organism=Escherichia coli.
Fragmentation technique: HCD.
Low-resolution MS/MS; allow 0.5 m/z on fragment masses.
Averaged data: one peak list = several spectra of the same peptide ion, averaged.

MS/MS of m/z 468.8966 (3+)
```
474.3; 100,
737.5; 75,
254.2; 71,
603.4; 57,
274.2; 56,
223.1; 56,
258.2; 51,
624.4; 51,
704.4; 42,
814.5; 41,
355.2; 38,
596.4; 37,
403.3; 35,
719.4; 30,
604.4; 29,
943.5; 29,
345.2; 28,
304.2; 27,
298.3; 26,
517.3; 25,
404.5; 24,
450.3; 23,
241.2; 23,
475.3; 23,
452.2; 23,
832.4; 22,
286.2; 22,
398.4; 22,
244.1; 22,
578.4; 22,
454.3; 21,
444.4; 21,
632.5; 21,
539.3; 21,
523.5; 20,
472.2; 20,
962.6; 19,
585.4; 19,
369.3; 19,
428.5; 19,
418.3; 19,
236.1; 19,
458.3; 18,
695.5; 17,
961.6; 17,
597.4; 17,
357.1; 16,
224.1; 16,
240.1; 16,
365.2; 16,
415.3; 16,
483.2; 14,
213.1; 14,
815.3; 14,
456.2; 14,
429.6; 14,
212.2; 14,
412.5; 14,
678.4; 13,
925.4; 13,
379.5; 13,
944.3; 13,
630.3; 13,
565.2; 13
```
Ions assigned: {"y2 +VR": 274.2, "y3 +E": 403.3, "y4 +A": 474.3, "y5 +E": 603.4, "y6 +T": 704.4, "y8 +GA": 832.4, "b3 +SAW": 345.2, "b6 +VEG": 630.3, "y4-H2O": 456.2, "y4 13C": 475.3, "y5 13C": 604.4}
Possible peptides:
1. SAWVEGATEAEVR (99%)
Chemical formula: C60H93N17O22
Bond coverage: 8 of 12
Protein match: Chaperone protein YcdY (ycdY, P75915)
Taxon: Escherichia coli
Order taken from the database: S1-W3, V4-E5, V12-R13